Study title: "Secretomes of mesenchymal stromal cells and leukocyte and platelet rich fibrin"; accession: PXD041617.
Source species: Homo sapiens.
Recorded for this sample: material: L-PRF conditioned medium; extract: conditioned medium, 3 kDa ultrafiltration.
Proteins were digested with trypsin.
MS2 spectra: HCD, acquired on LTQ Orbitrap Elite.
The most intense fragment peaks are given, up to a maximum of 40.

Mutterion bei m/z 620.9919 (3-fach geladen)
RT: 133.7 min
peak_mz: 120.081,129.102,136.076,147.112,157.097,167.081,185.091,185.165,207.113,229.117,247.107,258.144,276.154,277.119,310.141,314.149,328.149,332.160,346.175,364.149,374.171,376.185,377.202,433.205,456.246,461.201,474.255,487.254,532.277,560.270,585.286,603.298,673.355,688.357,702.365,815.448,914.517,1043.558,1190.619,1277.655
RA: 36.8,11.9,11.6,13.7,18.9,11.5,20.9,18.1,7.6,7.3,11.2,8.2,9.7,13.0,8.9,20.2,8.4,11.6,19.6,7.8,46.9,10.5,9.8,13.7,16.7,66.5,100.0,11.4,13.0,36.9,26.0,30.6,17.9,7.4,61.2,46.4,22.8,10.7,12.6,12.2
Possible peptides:
1. [-18.0106]-EYVLPSFEVIVEPTEK, likely, 75%
Precursor neutral mass: 1859.954 Da
What each peak is:
147.112	y1
276.154	y2
377.202	y3
474.255	y4
603.298	y5
702.365	y6
815.448	y7
914.517	y8
1043.558	y9
1190.619	y10
1277.655	y11
374.171	b3
487.254	b4
129.102	y1-H2O
258.144	y2-H2O
456.246	y4-H2O
229.117	y4-NH3^2
585.286	y5-H2O
247.107	a2
346.175	a3
157.097	internal-PS-CO
167.081	internal-PS-H2O
185.091	internal-PS
277.119	internal-FE
310.141	internal-EPT-H2O
314.149	internal-PSF-H2O
328.149	internal-EPT
332.160	internal-PSF
364.149	internal-SFE
376.185	internal-FEV
461.201	internal-PSFE
560.270	internal-PSFEV
673.355	internal-PSFEVI
120.081	imm(F)
136.076	imm(Y)